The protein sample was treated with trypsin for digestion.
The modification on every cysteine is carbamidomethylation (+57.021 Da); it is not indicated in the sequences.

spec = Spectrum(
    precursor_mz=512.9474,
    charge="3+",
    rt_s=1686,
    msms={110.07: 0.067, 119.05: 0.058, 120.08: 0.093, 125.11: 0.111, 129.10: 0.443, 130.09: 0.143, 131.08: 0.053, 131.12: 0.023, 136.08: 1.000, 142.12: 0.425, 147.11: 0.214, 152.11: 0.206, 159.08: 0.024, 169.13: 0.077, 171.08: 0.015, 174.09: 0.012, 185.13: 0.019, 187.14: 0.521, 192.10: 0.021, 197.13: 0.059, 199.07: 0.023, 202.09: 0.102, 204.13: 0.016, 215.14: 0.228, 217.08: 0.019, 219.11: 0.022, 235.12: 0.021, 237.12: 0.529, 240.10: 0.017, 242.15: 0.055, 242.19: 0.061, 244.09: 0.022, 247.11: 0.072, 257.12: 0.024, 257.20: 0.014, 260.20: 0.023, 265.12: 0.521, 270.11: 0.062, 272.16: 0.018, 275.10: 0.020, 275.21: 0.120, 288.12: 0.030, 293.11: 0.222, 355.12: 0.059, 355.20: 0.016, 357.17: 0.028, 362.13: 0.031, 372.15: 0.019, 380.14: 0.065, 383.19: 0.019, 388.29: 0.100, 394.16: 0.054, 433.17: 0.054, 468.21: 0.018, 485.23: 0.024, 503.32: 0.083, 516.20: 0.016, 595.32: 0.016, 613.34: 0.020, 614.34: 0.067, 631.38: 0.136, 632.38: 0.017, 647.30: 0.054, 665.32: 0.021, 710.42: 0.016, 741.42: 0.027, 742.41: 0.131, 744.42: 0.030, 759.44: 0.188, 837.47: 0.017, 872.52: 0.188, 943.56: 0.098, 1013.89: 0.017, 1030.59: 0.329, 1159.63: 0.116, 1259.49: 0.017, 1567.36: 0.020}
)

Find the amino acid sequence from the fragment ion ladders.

A precursor at m/z 512.9474 with charge 3+ means a neutral mass of 1535.820 Da.

Take water plus a proton (19.018) as the start and read the y series from the C-terminus:
y1 147.11: +128.09 = K
y2 275.21: +128.10 = K
y3 388.29: +113.08 = L/I
y4 503.32: +115.03 = D
y5 631.38: +128.06 = Q
y6 759.44: +128.06 = Q
y7 872.52: +113.08 = L/I
y8 943.56: +71.04 = A
y9 1030.59: +87.03 = S
y10 1159.63: +129.04 = E
Step from the final y ion to the whole peptide (MH+): 377.20 = a stretch of undetermined residues

Start at 1.007 (a proton) and follow the b series from the N-terminus:
b2 215.14: +214.13 = a gap that could be L/I + T
b 665.32: +450.18 = a stretch of undetermined residues

Across the two ladders, b 215.14 to the complement of y 1159.63: 163.06 = Y

Together the steps give [214.13 Da]YESALQQDLKK, with each open stretch written as its mass. Mass does not tell L from I, so L stands for either.

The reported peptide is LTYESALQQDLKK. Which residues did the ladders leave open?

214.13: LT, 214.132 by calculation
Calculated mass 1535.820 Da; observed 1535.820 Da.

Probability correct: 0.99
Fragment matches: 147.11 y1, 275.21 y2, 388.29 y3, 503.32 y4, 631.38 y5, 759.44 y6, 872.52 y7, 943.56 y8, 1030.59 y9, 1159.63 y10, 215.14 b2, 665.32 b6, 129.10 y1-18, 130.09 y1-17, 257.20 y2-18, 741.42 y6-18, 742.41 y6-17, 197.13 b2-18, 647.30 b6-18, 187.14 a2, 131.08 int SA-28, 159.08 int SA, 185.13 int AL, 199.07 int ES-18, 217.08 int ES, 237.12 int TY-28, 242.15 int LQ, 242.19 int LK, 244.09 int QD, 247.11 int TY-18, 257.12 int QQ, 265.12 int TY, 270.11 int ESA-18, 272.16 int SAL, 275.10 int YE-18, 288.12 int ESA, 293.11 int YE, 357.17 int QDL, 362.13 int YES-18, 372.15 int QQD, 380.14 int YES, 394.16 int TYE, 485.23 int LQQD, 136.08 imm Y